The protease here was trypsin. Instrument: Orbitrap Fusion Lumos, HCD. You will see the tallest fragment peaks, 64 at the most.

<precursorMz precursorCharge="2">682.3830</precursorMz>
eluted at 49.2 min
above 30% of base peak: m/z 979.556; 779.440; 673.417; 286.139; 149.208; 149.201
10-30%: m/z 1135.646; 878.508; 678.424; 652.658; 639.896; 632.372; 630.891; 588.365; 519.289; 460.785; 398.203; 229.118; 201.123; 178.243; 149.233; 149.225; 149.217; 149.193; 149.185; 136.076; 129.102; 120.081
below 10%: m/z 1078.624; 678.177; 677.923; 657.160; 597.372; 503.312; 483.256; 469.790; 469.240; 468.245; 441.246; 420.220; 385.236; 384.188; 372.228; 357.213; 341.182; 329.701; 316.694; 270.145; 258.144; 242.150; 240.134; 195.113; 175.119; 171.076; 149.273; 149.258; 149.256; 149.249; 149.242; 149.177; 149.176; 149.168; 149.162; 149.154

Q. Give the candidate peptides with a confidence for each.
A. DLGVTVFIVSTGR
Match confidence: very high

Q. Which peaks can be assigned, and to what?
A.
175.119 y1
420.220 y4
519.289 y5
632.372 y6
779.440 y7
878.508 y8
979.556 y9
1078.624 y10
1135.646 y11
229.118 b2
286.139 b3
468.245 b5-H2O
201.123 a2
258.144 a3
357.213 internal GVTV
120.081 immonium F

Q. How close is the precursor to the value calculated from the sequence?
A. Error in ppm: +0.5 (calculated m/z 682.3826).